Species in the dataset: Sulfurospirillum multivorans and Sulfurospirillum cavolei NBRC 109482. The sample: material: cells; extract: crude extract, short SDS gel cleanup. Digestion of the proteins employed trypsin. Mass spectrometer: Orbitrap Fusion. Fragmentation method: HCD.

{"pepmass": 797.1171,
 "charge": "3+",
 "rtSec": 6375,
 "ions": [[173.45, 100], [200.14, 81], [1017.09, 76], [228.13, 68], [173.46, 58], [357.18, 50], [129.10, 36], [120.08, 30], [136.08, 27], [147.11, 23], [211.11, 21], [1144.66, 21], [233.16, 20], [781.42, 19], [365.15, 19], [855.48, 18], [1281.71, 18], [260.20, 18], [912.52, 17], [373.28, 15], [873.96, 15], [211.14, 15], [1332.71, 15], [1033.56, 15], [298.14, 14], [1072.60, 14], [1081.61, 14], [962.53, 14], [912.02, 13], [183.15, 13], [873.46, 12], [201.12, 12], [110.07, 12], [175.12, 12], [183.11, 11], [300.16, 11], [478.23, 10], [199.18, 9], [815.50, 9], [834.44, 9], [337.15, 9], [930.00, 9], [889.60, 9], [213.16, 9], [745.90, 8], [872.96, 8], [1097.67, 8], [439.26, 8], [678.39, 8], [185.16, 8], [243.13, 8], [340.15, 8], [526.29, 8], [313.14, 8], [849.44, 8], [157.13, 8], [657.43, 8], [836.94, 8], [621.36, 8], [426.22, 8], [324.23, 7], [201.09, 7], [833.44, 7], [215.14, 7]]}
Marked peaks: 200.14 [a2]; 1017.09 [y19²⁺]; 228.13 [b2]; 357.18 [b3]; 129.10 [y1-H2O]; 147.11 [y1]; 211.11 [b2-NH3]; 1144.66 [y11]; 855.48 [y16²⁺]; 1281.71 [y12]; 260.20 [y2]; 912.52 [y9-H2O]; 373.28 [y3]; 211.14 [int PL]; 1072.60 [y20-H2O²⁺]; 1081.61 [y20²⁺]; 912.02 [y17²⁺]; 183.15 [int PL-CO]; 201.12 [int SI]; 110.07 [immonium H]; 183.11 [int SI-H2O]; 815.50 [y8]; 213.16 [int VL]; 439.26 [int PLID]; 678.39 [y19³⁺]; 185.16 [int VL-CO]; 243.13 [int LE]; 340.15 [b3-NH3]; 526.29 [int PLIDS]; 657.43 [y6]; 324.23 [int PLI]; 215.14 [int TI]
Proposed peptide: NLEPLIDSIIHTIDSANAVLIK
Conf.: 0.99
Alternatives: -
Modifications: none
Theoretical neutral mass: 2388.3264 Da
Mass error: +1.3 ppm
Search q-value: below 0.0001
Protein: CRISPR-associated helicase Cas3 (SMUL_1144, A0AA86AKE8)
Location: 52-73
Measured neutral mass: 2388.329 Da
Order taken from the database: N1-L2, P4-L5, D7-I10, T12-D14, S15-A16, N17-V19